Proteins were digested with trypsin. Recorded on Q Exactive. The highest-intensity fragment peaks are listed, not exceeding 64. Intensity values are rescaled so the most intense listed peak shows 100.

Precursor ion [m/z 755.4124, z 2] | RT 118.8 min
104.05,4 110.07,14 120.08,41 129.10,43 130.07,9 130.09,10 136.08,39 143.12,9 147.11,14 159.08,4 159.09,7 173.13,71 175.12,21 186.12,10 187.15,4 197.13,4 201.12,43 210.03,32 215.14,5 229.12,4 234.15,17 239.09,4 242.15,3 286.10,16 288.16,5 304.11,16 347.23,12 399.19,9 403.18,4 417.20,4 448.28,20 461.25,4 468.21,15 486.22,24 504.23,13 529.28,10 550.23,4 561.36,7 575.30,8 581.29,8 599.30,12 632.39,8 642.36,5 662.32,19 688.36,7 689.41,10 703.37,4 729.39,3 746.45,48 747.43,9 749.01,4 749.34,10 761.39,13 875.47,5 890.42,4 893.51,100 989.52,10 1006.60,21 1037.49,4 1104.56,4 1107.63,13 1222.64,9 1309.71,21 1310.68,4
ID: SLSDTIFGGALTLSK (prob. 0.99)
Modifications: none
Calculated mass: 1508.8086 Da
Bond coverage: 12 of 14
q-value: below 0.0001
Stretches of unproven order: S1-L2, G9-A10
Assignments:
147.11 y1
234.15 y2
347.23 y3
448.28 y4
561.36 y5
689.41 y7
746.45 y8
893.51 y9
1006.60 y10
1309.71 y13
201.12 b2
288.16 b3
403.18 b4
504.23 b5
129.10 y1-H2O
130.09 y1-NH3
486.22 b5-H2O
599.30 b6-H2O
173.13 a2
187.15 internal TI-CO
197.13 internal TI-H2O
215.14 internal TI
242.15 internal GAL
286.10 internal SDT-H2O
304.11 internal SDT
417.20 internal LSDT
120.08 imm F